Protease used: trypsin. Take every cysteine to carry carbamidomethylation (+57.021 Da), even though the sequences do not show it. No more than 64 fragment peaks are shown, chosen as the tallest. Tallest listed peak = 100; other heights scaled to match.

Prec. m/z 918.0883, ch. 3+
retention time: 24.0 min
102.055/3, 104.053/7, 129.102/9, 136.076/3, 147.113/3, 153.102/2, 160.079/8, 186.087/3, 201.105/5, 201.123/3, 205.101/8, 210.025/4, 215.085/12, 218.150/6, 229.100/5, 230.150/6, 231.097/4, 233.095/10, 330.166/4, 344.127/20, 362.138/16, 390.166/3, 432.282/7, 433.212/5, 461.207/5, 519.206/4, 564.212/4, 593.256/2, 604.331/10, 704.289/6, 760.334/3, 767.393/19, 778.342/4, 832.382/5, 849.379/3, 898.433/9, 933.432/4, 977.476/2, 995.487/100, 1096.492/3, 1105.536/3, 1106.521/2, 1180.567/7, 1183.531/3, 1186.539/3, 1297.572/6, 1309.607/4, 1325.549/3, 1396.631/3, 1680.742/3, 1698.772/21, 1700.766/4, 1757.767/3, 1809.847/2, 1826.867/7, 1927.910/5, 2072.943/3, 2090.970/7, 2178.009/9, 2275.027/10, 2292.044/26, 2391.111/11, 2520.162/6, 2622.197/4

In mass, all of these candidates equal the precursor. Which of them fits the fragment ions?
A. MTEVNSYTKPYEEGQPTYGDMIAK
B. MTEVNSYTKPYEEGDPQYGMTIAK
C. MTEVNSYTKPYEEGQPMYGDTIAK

Choose C, MTEVNSYTKPYEEGQPMYGDTIAK.

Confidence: secure
Identified fragments:
102.055	imm(E)
104.053	imm(M)
129.102	y1-H2O
136.076	imm(Y)
147.113	y1
186.087	int(GQ)
201.105	int(PM-CO)
201.123	y2-NH3
205.101	a2
215.085	b2-H2O
218.150	y2
229.100	int(PM)
230.150	int(TK)
231.097	int(TE)
233.095	b2
330.166	int(TEV)
344.127	b3-H2O
362.138	b3
390.166	int(PYE)
432.282	y4
433.212	a4
461.207	b4
519.206	int(PYEE)
564.212	int(PMYGD)
604.331	y6
704.289	int(PYEEGQ)
767.393	y7
778.342	b13-NH3++
898.433	y8
977.476	y9-H2O
995.487	y9
1105.536	y10-H2O
1106.521	y10-NH3
1180.567	y11
1297.572	b11-NH3
1309.607	y12
1698.772	y15
1757.767	b15
1809.847	y16-NH3
1826.867	y16
1927.910	y17
2090.970	y18
2178.009	y19
2275.027	y20-NH3
2292.044	y20
2391.111	y21
2520.162	y22